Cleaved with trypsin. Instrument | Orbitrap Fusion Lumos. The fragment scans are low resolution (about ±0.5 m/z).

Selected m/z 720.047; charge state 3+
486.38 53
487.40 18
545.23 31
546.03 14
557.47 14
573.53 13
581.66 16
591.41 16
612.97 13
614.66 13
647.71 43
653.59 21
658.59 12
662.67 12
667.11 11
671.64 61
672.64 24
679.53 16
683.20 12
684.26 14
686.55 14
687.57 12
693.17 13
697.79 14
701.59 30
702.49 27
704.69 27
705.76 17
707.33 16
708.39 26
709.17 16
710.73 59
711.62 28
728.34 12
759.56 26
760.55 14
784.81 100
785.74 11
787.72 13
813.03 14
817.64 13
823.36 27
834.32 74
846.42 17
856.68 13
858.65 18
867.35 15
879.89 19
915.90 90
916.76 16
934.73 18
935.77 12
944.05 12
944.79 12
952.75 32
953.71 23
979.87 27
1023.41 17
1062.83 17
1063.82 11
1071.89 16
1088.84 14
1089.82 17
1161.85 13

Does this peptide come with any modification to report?
No modifications to list.

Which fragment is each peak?
671.64 [y12++], 784.81 [y14++], 834.32 [y15++], 915.90 [y16++], 591.41 [b5]

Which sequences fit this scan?
#1 LSQYVLLNTNGVSHDTQLR | very strong

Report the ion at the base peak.
For m/z 784.81, the assignment is y14++: the last 14 residues (LLNTNGVSHDTQLR), charge 2+.

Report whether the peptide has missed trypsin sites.
No site was missed.